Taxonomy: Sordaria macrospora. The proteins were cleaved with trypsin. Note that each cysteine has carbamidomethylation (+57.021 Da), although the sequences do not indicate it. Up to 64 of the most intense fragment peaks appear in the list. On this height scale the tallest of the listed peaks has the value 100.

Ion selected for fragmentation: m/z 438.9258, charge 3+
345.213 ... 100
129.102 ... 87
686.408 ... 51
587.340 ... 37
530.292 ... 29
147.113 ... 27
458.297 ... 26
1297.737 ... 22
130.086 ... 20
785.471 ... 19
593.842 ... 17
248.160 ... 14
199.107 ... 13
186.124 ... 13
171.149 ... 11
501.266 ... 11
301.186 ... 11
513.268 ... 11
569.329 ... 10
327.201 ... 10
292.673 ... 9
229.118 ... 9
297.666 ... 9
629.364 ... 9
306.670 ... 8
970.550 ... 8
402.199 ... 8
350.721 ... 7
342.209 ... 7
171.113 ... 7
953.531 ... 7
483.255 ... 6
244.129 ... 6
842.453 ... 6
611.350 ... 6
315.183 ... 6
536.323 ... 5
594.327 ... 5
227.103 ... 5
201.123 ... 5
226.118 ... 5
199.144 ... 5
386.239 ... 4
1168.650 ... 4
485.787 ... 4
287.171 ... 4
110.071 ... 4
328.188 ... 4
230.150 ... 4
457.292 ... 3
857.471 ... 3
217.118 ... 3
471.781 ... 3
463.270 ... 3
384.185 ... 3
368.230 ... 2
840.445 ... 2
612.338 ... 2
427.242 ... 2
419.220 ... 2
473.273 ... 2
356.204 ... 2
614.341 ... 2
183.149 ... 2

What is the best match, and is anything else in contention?
KDTGKVVEIPTK
How sure: 99%

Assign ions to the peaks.
y1-H2O+ 129.102
y1-NH3+ 130.086
y1+ 147.113
PT-CO internal 171.113
VV-CO internal 171.149
GK internal 186.124
PT internal 199.107
VV internal 199.144
VE-CO internal 201.123
b2-H2O+ 226.118
b2-NH3+ 227.103
VE internal 229.118
y2-H2O+ 230.150
b2+ 244.129
y2+ 248.160
TGK internal 287.171
b6-NH3++ 306.670
b6++ 315.183
y3-H2O+ 327.201
y3-NH3+ 328.188
y3+ 345.213
b7-NH3++ 356.204
b4-H2O+ 384.185
TGKV internal 386.239
b4+ 402.199
y8++ 457.292
y4+ 458.297
b9++ 485.787
b5-NH3+ 513.268
b5+ 530.292
y10++ 536.323
y5-H2O+ 569.329
y5+ 587.340
y11++ 593.842
b6-H2O+ 611.350
b6-NH3+ 612.338
b6+ 629.364
y6+ 686.408
y7+ 785.471
b8-NH3+ 840.445
b8+ 857.471
b9-NH3+ 953.531
b9+ 970.550
b11+ 1168.650

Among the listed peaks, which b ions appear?
b2, b4, b5, b6, b8, b9 and b11.

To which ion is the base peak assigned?
The identity of the m/z 345.213 peak is y3+: the last 3 residues (PTK), charge 1+.

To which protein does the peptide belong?
Aconitate hydratase, mitochondrial (SMACR_05601, A0A8S8ZDA9), residues 774 to 785.